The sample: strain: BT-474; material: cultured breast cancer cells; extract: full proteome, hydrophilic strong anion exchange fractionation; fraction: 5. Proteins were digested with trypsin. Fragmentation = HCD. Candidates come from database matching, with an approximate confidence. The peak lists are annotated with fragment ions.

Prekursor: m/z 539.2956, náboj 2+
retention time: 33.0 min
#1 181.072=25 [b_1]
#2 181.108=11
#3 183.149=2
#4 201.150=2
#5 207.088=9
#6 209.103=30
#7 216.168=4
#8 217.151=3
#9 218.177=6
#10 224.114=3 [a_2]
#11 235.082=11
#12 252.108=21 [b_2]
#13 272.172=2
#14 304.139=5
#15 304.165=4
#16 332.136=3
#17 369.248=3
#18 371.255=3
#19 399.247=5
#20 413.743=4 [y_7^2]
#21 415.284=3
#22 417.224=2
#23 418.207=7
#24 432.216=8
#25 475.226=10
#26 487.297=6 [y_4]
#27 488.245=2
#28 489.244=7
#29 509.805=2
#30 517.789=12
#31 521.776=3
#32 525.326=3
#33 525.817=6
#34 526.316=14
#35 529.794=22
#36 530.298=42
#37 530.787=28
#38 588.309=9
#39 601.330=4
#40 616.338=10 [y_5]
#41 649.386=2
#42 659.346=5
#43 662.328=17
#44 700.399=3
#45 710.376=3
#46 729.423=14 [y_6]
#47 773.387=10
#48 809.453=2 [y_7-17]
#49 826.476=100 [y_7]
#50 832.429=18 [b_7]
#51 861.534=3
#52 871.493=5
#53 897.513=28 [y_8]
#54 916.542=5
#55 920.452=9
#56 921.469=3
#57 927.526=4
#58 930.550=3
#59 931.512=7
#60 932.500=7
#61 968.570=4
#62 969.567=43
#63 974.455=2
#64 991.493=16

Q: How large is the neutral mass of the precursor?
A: It is 1076.577 Da, since (m/z − 1.00728) × 2 gives that value.

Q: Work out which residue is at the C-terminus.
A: The residue is arginine (R).

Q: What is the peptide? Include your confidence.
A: [+43.0058]-HAPIEQLAR
Conf.: very high, 99%

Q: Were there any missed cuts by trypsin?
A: No, none.

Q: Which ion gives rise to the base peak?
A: The annotation at m/z 826.476 is y_7, which stands for the last 7 residues (PIEQLAR), charge 1+.